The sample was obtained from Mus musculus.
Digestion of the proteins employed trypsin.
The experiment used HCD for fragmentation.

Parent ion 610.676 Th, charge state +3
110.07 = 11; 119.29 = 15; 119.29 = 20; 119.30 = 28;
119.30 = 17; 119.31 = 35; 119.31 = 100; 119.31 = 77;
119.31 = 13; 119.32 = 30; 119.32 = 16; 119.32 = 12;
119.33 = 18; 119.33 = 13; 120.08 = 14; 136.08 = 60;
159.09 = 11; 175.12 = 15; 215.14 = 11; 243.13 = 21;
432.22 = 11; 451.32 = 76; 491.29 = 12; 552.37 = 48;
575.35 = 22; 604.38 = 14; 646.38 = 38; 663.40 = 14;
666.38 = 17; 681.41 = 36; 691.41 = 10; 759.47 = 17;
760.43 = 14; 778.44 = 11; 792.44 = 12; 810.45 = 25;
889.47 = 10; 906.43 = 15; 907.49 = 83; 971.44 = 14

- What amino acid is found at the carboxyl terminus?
  K, that is, lysine.

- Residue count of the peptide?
  Number of residues: 10.

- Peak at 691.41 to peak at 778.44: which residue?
  Gap of 87.03 observed, consistent with residue mass 87.03 for serine (S).

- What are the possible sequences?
  (+304.21)-WLSSEIEETK(+304.21) (high)

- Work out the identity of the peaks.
  y1 451.32, y2 552.37, y3 681.41, y4 810.45, b1 491.29, b2 604.38, b3 691.41, b4 778.44, b5 907.49, y3-H2O 663.40, y4-H2O 792.44, b4-H2O 760.43, b5-H2O 889.47, Imm-W 159.09

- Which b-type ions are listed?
  b1, b2, b3, b4 and b5.